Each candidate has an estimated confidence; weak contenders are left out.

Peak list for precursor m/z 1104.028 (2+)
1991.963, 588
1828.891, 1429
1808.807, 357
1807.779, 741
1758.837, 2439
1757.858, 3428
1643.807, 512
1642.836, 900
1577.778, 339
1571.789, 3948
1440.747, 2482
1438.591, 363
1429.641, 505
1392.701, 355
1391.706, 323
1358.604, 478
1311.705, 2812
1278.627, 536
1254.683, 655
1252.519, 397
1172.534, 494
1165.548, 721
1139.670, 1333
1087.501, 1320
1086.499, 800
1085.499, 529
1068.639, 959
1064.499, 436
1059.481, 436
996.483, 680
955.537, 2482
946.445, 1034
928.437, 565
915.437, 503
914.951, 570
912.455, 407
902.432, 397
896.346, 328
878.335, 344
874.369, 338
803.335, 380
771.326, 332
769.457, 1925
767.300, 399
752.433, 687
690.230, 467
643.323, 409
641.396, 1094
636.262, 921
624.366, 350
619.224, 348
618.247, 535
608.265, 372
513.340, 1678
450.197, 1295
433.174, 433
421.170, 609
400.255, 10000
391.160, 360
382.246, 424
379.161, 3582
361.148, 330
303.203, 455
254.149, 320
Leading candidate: SQYAN(deam)AMEGDALWQQLPVGK
Certainty: probable, 95%
Modifications: deamidation on N5
Molecular formula: C97H147N25O32S
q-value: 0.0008
Annotated peaks: PVG internal (254.149), y3 (303.203), b3-H2O (361.148), b3 (379.161), y4-H2O (382.246), y4 (400.255), YAN(deam)A internal (421.170), b4-NH3 (433.174), b4 (450.197), y5 (513.340), a6 (608.265), b6-H2O (618.247), y6-NH3 (624.366), b6 (636.262), y6 (641.396), y7-NH3 (752.433), b7 (767.300), y7 (769.457), b8-H2O (878.335), b8 (896.346), y17²⁺ (914.951), y8 (955.537), y18²⁺ (996.483), y10 (1139.670), b12 (1252.519), y11 (1254.683), y12 (1311.705), b13 (1438.591), y13 (1440.747), y14 (1571.789), y15 (1642.836), y16 (1757.858), b16 (1807.779), y17 (1828.891), y18 (1991.963)

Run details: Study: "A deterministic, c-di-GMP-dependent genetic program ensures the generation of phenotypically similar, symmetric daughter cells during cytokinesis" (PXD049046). Biological source: Myxococcus xanthus. Sample details: material: cells; treatment: biotin 100 µM and cephalexin 35 µg/ml; time: 4 h; medium: 1% CTT liquid medium; extract: streptavidin enrichment of biotinylated proteins, on-bead tryptic digest. Enzymatic digestion was performed using trypsin. Tandem mass spectra were obtained on Orbitrap Exploris 480 by means of HCD fragmentation.